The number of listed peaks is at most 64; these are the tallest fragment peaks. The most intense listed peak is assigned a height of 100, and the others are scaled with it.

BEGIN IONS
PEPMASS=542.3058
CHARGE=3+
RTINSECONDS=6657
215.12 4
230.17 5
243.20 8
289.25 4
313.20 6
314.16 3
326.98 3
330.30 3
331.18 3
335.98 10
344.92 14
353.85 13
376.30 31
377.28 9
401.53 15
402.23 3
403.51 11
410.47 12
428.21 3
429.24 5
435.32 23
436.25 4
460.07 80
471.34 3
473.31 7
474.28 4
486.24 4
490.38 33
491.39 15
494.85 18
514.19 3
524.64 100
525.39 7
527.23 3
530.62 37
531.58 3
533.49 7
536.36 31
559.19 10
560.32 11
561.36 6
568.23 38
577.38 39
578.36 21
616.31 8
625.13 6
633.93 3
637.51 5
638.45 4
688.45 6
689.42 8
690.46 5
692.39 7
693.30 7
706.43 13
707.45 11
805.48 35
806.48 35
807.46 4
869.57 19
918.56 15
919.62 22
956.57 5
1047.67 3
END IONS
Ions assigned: y1 +K(+229.16) 376.30; y2 +N 490.38; y3 +S 577.38; y3 2+ 289.25; y4 +E 706.43; y4 2+ 353.85; y5 2+ +L 410.47; b4 692.39; b5 +I 805.48; b5 2+ 403.51; b6 +L 918.56; b6 2+ 460.07; b7 +E 1047.67; b7 2+ 524.64; b8 2+ +S 568.23; y2-NH3 473.31; y3-NH3 560.32; y4-H2O 688.45; y4-NH3 689.42; precursor-H2O 3+ 536.36; y2 isotope 491.39; y3-NH3 isotope 561.36
Peptide call: (+229.16)-FADEILESNK(+229.16) selected as M+1
Match confidence: fairly high
Also possible: (+229.16)-M(+15.99)NSQLVTTEK(+229.16) (very low)
Another sequence also explains some of the peaks.
Mods: a TMT 6/10/11-plex tag on the N-terminus and a TMT 6/10/11-plex tag on K10
Calculated monoisotopic mass: 1622.8921 Da
Explained intensity: 58%
Stretches of unproven order: F1-E4

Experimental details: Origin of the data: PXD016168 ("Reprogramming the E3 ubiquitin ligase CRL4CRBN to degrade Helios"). The sample was prepared from Homo sapiens. Sample conditions: run type: fraction series; strain: Jurkat; material: cells; health: T-cell acute lymphoblastic leukemia cell line; time: 4 hours; tmt channels: vehicle (DMSO) x3, ALV1 1 µM, ALV2 1 µM; fraction: 11. Digest: trypsin. Fragmentation was carried out by CID, with Orbitrap Fusion Lumos as the instrument. Low-resolution MS/MS; allow 0.5 m/z on fragment masses.